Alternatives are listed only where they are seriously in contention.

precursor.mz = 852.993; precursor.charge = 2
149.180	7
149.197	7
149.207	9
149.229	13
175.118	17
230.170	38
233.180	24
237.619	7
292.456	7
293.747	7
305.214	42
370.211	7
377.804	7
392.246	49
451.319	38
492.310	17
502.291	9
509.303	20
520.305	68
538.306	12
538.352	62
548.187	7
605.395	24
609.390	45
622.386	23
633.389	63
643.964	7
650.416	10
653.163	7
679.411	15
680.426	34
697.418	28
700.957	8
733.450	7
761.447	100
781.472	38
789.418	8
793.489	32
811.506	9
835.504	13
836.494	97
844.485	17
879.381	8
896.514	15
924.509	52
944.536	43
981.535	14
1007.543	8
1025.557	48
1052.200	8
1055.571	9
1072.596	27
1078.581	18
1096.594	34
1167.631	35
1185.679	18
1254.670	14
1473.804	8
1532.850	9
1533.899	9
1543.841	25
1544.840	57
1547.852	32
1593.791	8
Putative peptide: (+304.21)-SQLQYTAASK(+304.21)
ID confidence: 99%
Runners-up: none found
Chemical formula: C63[13C]14H127N15[15N]4O23; Explained intensity: 60%; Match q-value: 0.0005; From protein: Nebulin (Neb, A0A571BF58); Protein positions: 5354-5363; Taxon: Mus musculus; Cleavage: one end was not made by the enzyme; Residues the ladder does not order: none
Ion assignments:
451.319,y1+ +K(+304.21)
538.352,y2+ +S
609.390,y3+ +A
680.426,y4+ +A
781.472,y5+ +T
944.536,y6+ +Y
1072.596,y7+ +Q
1185.679,y8+ +L
392.246,b1+ +(+304.21)-S
520.305,b2+ +Q
633.389,b3+ +L
761.447,b4+ +Q
924.509,b5+ +Y
1025.557,b6+ +T
1096.594,b7+ +A
1167.631,b8+ +A
1254.670,b9+ +S
1055.571,y7-NH3+
502.291,b2-H2O+
1007.543,b6-H2O+
1078.581,b7-H2O+
492.310,a2+
605.395,a3+
733.450,a4+
896.514,a5+
844.485,p-NH3++
370.211,int. QLQ
305.214,whole tag

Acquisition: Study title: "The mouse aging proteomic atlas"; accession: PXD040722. Species of origin: Mus musculus. Sample conditions: strain: C57BL/6J; genotype: wild type; mixed in run: ages 6, 15, 24 and 30 months. Proteins were subjected to digestion with trypsin. Note that the instrument was Orbitrap Fusion Lumos.